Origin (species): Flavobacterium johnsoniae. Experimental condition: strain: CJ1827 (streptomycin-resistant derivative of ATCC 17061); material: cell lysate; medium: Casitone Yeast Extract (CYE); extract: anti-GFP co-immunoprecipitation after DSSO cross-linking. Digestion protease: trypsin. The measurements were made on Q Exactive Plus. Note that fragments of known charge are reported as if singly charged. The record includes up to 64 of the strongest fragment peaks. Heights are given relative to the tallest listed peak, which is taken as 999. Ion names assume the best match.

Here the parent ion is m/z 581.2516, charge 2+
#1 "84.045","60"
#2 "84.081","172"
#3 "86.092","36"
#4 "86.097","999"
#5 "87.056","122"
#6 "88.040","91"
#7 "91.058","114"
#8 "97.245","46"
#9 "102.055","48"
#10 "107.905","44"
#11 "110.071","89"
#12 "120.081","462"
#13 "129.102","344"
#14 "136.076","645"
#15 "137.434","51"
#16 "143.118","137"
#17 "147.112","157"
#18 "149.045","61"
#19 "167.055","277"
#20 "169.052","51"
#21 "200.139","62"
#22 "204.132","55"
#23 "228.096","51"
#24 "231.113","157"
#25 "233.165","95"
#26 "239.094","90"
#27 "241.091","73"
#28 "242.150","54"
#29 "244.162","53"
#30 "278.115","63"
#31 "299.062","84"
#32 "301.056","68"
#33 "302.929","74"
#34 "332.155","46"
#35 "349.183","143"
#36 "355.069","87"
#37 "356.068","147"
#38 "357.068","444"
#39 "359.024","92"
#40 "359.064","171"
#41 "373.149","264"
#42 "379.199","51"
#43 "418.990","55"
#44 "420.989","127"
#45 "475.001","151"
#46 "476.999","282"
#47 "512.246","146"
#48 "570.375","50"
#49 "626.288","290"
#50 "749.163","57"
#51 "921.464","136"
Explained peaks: y3 at 349.183 | y4 at 512.246 | y5 at 626.288 | b3 at 373.149 | y3-NH3 at 332.155 | a1 at 84.045 | a2 at 231.113 | imm(N) at 87.056 | imm(F) at 120.081 | imm(Y) at 136.076
Ranked matches:
1) [Gln->pyro-Glu]-QFNYNYSSR (confidence 99%)
Formula: C52H68N14O17; Calculated mass: 1160.4887 Da; Precursor error: -0.0 ppm; Matched intensity: 30%; Bonds covered: 4 of 8; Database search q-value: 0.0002; Species: Flavobacterium johnsoniae